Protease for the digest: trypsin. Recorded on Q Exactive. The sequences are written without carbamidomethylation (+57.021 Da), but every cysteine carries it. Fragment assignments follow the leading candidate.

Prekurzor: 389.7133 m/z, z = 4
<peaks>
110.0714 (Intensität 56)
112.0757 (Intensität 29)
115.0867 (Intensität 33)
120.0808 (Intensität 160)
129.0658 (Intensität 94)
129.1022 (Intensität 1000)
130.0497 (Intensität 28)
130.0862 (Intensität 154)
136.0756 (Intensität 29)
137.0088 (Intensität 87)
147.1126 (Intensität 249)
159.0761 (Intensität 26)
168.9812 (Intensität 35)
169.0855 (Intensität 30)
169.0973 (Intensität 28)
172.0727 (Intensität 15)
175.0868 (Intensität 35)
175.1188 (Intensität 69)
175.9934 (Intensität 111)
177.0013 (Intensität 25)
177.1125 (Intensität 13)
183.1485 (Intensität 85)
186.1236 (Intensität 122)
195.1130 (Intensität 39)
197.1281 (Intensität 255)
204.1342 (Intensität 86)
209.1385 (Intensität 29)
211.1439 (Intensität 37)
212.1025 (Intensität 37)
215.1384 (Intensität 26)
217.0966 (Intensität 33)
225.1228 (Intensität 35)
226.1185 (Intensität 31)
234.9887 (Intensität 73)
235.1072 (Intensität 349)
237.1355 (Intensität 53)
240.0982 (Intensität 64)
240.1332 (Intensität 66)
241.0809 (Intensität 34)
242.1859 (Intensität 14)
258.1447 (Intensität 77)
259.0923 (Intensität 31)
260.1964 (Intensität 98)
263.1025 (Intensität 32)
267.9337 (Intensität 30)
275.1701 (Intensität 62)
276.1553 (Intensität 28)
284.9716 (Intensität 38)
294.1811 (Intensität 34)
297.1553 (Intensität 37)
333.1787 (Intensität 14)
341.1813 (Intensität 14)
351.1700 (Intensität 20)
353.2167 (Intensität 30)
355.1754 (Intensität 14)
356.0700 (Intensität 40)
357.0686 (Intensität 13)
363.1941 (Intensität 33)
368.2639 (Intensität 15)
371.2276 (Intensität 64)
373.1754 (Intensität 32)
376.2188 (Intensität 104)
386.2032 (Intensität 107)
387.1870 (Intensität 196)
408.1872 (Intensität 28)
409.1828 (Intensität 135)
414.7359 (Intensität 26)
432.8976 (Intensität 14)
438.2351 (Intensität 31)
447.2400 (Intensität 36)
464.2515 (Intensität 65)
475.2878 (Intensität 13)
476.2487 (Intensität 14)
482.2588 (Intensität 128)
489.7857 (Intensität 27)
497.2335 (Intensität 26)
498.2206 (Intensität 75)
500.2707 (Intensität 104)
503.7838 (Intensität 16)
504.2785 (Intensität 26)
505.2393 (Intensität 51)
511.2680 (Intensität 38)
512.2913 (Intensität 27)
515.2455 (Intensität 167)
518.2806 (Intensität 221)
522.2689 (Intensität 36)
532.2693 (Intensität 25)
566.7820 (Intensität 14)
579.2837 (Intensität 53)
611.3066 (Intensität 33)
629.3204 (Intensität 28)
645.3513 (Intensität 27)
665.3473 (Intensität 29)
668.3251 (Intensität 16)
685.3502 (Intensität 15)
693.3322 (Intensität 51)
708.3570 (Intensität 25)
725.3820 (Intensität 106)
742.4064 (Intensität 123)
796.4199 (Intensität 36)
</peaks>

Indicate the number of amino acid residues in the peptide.
It contains 13 residues.

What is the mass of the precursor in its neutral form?
1554.824 Da; that is (m/z − 1.00728) times 4.

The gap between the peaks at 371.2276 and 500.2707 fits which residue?
The observed gap, 129.0431, agrees with the residue mass of glutamate (E), 129.0426.

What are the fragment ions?
147.1126 is y1; 276.1553 is y2; 532.2693 is y4; 645.3513 is y5; 742.4064 is y6; 297.1553 is y10^4+; 371.2276 is b3; 500.2707 is b4; 629.3204 is b5; 129.1022 is y1-H2O; 130.0862 is y1-NH3; 258.1447 is y2-H2O; 386.2032 is y3-H2O; 387.1870 is y3-NH3; 515.2455 is y4-NH3; 725.3820 is y6-NH3; 363.1941 is y6-NH3^2+; 225.1228 is b2-H2O; 353.2167 is b3-H2O; 177.1125 is b3-H2O^2+; 482.2588 is b4-H2O; 611.3066 is b5-H2O; 668.3251 is b6-H2O; 796.4199 is b7-H2O; 447.2400 is b8-H2O^2+; 503.7838 is b9-H2O^2+; 504.2785 is b9-NH3^2+; 215.1384 is a2

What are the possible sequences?
1. EIKEEGKPLQQEK 99%